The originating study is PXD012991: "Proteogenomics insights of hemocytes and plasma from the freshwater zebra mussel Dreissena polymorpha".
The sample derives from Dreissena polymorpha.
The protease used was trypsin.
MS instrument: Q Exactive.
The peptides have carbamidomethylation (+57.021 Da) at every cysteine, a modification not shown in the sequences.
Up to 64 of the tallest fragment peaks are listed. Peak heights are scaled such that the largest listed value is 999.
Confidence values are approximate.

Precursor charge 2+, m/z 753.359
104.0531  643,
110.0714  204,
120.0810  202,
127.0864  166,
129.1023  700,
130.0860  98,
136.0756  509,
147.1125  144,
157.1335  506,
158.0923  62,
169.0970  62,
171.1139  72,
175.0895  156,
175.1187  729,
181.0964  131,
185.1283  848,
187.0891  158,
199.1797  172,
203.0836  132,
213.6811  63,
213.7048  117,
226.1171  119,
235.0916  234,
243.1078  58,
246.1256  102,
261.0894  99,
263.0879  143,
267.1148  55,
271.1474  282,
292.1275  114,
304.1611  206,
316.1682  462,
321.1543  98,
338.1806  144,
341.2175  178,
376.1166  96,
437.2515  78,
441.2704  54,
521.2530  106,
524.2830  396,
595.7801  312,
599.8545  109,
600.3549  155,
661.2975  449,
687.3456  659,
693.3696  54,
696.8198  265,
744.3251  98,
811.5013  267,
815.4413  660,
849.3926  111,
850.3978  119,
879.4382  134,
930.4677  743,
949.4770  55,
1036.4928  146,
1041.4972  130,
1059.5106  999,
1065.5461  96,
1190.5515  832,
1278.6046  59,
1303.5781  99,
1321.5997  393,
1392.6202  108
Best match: LAMMEDKYSVYR, secure, 99%
Elemental formula: C66H104N16O20S2; Theoretical neutral mass: 1504.7054 Da; Matched intensity: 70%; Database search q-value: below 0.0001; Protein match: Succinate dehydrogenase [ubiquinone] iron-sulfur subunit, mitochondrial (DPMN_124049, A0A9D4JRV0); Protein's organism: Dreissena polymorpha; Neutral mass: 1504.703 Da
Peak annotations: 1059.5106: y8, 185.1283: b2, 1190.5515: y9, 930.4677: y7, 175.1187: y1, 815.4413: y6, 687.3456: y5, 104.0531: imm(M), 136.0756: imm(Y), 157.1335: a2, 316.1682: b3, 661.2975: y10++, 524.2830: y4, 1321.5997: y10, 595.7801: y9++, 696.8198: y11++, 235.0916: int MM-CO, 175.0895: int AM-CO, 338.1806: y2, 263.0879: int MM, 203.0836: int AM, 1041.4972: y8-H2O, 1392.6202: y11, 521.2530: y8-H2O++, 261.0894: int ME, 1303.5781: y10-H2O, 321.1543: y2-NH3, 376.1166: int MED, 437.2515: y3, 158.0923: y1-NH3